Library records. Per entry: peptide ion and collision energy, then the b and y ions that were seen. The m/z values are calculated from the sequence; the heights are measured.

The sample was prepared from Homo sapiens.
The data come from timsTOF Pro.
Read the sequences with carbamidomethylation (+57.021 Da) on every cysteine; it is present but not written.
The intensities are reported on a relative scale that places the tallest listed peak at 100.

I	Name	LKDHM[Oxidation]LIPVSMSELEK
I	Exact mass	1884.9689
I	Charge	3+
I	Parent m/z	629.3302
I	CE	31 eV
|mz|Relative|Ion|
|:-:|:-:|:-:|
|377.699|89|b(6)++|
|434.241|85|b(7)++|
|510.258|60|y(9)++|
|605.314|51|y(5)+|
|641.308|37|b(5)+|
|736.355|49|y(6)+|
|754.392|43|b(6)+|
|823.387|52|y(7)+|
|867.476|84|b(7)+|
|922.455|75|y(8)+|
|1019.508|100|y(9)+|
END

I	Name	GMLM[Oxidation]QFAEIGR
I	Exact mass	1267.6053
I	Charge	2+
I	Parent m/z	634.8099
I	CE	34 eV
|mz|Relative|Ion|
|:-:|:-:|:-:|
|302.153|60|b(3)+|
|345.224|90|y(3)+|
|474.267|62|y(4)+|
|545.304|78|y(5)+|
|577.247|63|b(5)+|
|692.373|100|y(6)+|
|820.431|96|y(7)+|
END

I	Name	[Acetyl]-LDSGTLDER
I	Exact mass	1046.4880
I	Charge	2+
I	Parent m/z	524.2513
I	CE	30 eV
|mz|Relative|Ion|
|:-:|:-:|:-:|
|358.161|65|b(3)+|
|516.230|95|b(5)+|
|532.273|83|y(4)+|
|633.320|100|y(5)+|
|892.401|90|y(8)+|
END

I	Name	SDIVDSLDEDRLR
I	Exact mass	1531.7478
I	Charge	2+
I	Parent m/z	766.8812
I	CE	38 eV
|mz|Relative|Ion|
|:-:|:-:|:-:|
|444.304|100|y(3)+|
|559.331|43|y(4)+|
|688.374|54|y(5)+|
|730.362|75|b(7)+|
|916.485|27|y(7)+|
END

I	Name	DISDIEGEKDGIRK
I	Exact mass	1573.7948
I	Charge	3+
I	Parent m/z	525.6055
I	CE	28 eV
|mz|Relative|Ion|
|:-:|:-:|:-:|
|316.150|60|b(3)+|
|451.756|100|y(8)++|
|473.319|47|y(4)+|
|516.278|89|y(9)++|
|572.820|96|y(10)++|
|580.259|81|b(11)++|
|588.346|64|y(5)+|
|630.333|41|y(11)++|
|673.849|68|y(12)++|
|716.441|62|y(6)+|
|845.484|52|y(7)+|
|902.505|5|y(8)+|
|987.463|28|b(9)+|
|1031.548|31|y(9)+|
|1144.632|28|y(10)+|
END

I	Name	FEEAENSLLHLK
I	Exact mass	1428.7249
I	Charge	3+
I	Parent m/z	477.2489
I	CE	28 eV
|mz|Relative|Ion|
|:-:|:-:|:-:|
|277.118|94|b(2)+|
|397.256|72|y(3)+|
|406.161|100|b(3)+|
|510.340|76|y(4)+|
|623.424|53|y(5)+|
|642.317|54|b(11)++|
|710.456|92|y(6)+|
|824.499|89|y(7)+|
|953.541|60|y(8)+|
END

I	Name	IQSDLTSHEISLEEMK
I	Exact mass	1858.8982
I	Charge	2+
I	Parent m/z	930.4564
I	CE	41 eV
|mz|Relative|Ion|
|:-:|:-:|:-:|
|278.153|84|y(2)+|
|444.209|60|b(4)+|
|649.323|100|y(5)+|
|736.355|63|y(6)+|
|849.439|19|y(7)+|
|978.481|44|y(8)+|
|1202.572|81|y(10)+|
|1211.590|93|b(11)+|
END

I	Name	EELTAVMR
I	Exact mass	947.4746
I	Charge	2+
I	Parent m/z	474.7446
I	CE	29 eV
|mz|Relative|Ion|
|:-:|:-:|:-:|
|259.092|5|b(2)+|
|306.159|8|y(2)+|
|372.177|7|b(3)+|
|405.228|32|y(3)+|
|473.224|10|b(4)+|
|476.265|58|y(4)+|
|577.313|100|y(5)+|
|690.397|20|y(6)+|
|819.439|31|y(7)+|
END

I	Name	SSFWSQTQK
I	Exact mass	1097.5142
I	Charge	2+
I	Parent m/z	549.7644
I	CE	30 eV
|mz|Relative|Ion|
|:-:|:-:|:-:|
|376.219|100|y(3)+|
|504.278|29|y(4)+|
|508.219|14|b(4)+|
|591.310|49|y(5)+|
|777.389|59|y(6)+|
|824.357|27|b(7)+|
|924.457|20|y(7)+|
END

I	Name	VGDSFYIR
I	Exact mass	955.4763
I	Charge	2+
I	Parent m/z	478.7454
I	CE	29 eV
|mz|Relative|Ion|
|:-:|:-:|:-:|
|288.203|21|y(2)+|
|451.266|11|y(3)+|
|598.335|9|y(4)+|
|685.367|17|y(5)+|
|800.394|38|y(6)+|
|857.415|100|y(7)+|
END

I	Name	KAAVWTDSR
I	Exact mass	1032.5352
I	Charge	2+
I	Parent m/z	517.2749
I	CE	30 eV
|mz|Relative|Ion|
|:-:|:-:|:-:|
|262.151|31|y(2)+|
|271.176|31|b(3)+|
|377.178|22|y(3)+|
|478.226|50|y(4)+|
|556.324|15|b(5)+|
|664.305|77|y(5)+|
|763.373|22|y(6)+|
|772.399|20|b(7)+|
|834.410|100|y(7)+|
|905.448|41|y(8)+|
END

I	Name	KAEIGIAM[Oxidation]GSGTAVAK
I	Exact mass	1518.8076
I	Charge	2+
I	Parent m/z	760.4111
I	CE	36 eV
|mz|Relative|Ion|
|:-:|:-:|:-:|
|329.182|100|b(3)+|
|442.266|58|b(4)+|
|499.287|44|b(5)+|
|546.325|99|y(6)+|
|612.372|63|b(6)+|
|683.409|37|b(7)+|
|690.378|79|y(8)+|
|830.444|47|b(8)+|
|837.413|60|y(9)+|
|1031.519|41|b(11)+|
|1078.556|45|y(12)+|
|1302.672|74|b(14)+|
|1320.683|38|y(14)+|
END

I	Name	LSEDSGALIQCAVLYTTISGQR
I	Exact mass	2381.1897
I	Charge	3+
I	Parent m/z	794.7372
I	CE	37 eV
|mz|Relative|Ion|
|:-:|:-:|:-:|
|445.193|100|b(4)+|
|447.231|94|y(4)+|
|532.225|46|b(5)+|
|560.315|99|y(5)+|
|660.284|76|b(7)+|
|661.363|56|y(6)+|
|762.410|96|y(7)+|
|773.368|44|b(8)+|
|886.452|93|b(9)+|
|925.474|56|y(8)+|
|1014.510|49|b(10)+|
|1038.558|33|y(9)+|
|1137.626|67|y(10)+|
|1174.541|44|b(11)+|
|1208.663|56|y(11)+|
|1245.578|37|b(12)+|
|1344.646|43|b(13)+|
END

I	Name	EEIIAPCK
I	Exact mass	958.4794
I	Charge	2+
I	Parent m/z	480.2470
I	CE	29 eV
|mz|Relative|Ion|
|:-:|:-:|:-:|
|307.143|40|y(2)+|
|404.196|100|y(3)+|
|475.233|56|y(4)+|
|588.317|28|y(5)+|
|701.401|26|y(6)+|
END